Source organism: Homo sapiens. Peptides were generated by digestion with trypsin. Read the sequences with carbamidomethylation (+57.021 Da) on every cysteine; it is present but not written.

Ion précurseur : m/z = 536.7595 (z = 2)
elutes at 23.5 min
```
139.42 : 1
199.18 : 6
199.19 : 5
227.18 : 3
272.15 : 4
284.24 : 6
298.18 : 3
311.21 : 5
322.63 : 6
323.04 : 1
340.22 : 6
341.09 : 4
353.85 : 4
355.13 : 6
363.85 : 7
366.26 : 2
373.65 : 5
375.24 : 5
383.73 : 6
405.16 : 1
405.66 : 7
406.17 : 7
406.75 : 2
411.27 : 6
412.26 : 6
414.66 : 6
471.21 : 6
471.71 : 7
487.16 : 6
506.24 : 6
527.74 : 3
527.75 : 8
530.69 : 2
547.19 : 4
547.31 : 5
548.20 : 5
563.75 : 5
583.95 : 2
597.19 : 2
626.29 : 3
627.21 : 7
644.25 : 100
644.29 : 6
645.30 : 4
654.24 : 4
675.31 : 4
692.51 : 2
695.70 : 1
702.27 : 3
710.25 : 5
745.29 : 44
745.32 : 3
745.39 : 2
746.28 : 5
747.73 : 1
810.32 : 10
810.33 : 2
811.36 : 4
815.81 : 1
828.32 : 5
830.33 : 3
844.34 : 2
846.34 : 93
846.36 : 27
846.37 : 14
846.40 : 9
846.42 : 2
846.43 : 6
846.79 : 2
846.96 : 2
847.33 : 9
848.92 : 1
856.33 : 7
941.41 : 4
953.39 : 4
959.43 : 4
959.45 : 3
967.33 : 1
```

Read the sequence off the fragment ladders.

The uncharged mass of the precursor at m/z 536.7595 (2+) is 1071.504 Da.

y ladder, starting at 19.018 for water plus a proton, read from the C-terminus:
y? 547.19: +528.17 = an unresolved gap
y? 644.25: +97.06 = P
y? 745.29: +101.04 = T
y? 846.34: +101.05 = T
y? 959.43: +113.09 = L/I
Subtracting the last y ion from MH+: 113.08 = L/I

From these steps alone: LLTTP[gap 528.17]. Each L may be isoleucine.

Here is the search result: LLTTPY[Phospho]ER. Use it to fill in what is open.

Y[Phospho]ER accounts for the 528.17 gap (calc. 528.173).
Peptide mass: 1071.500 Da (calculated).

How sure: high, 99%
Interpreted peaks:
mz,ion
547.19,y3+
644.25,y4+
322.63,y4++
745.29,y5+
846.34,y6+
959.43,y7+
227.18,b2+
627.21,y4-NH3+
828.32,y6-H2O+
414.66,y6-H2O++
941.41,y7-H2O+
471.21,y7-H2O++
411.27,b4-H2O+
527.75,prec-H2O++
341.09,internal PY[Phospho]
471.71,y7-H2O++ iso1